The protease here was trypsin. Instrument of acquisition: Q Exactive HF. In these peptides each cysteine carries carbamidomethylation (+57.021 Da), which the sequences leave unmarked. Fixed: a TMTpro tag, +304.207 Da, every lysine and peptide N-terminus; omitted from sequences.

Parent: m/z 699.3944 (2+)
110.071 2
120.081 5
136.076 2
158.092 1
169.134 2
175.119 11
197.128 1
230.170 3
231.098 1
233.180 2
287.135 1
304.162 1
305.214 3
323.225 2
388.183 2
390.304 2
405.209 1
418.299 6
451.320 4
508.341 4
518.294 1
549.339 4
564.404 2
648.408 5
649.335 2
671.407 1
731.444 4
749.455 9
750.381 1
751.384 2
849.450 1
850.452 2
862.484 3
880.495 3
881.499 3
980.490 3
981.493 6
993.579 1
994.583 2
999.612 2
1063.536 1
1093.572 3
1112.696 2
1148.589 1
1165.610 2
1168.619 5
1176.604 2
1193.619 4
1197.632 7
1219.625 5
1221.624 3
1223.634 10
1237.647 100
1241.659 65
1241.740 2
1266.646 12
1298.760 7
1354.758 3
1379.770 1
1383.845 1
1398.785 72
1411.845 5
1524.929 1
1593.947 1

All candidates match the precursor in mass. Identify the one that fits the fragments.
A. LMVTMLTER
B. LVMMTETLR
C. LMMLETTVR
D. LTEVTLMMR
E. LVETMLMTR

Answer: A

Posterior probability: 0.99
Ions assigned: 158.092 y1-NH3 | 175.119 y1 | 287.135 y2-NH3 | 304.162 y2 | 305.214 intact tag | 388.183 y3-NH3 | 390.304 a1 | 405.209 y3 | 418.299 b1 | 518.294 y4 | 549.339 b2 | 648.408 b3 | 649.335 y5 | 731.444 b4-H2O | 749.455 b4 | 750.381 y6 | 849.450 y7 | 862.484 b5-H2O | 880.495 b5 | 881.499 b5 isotope | 980.490 y8 | 993.579 b6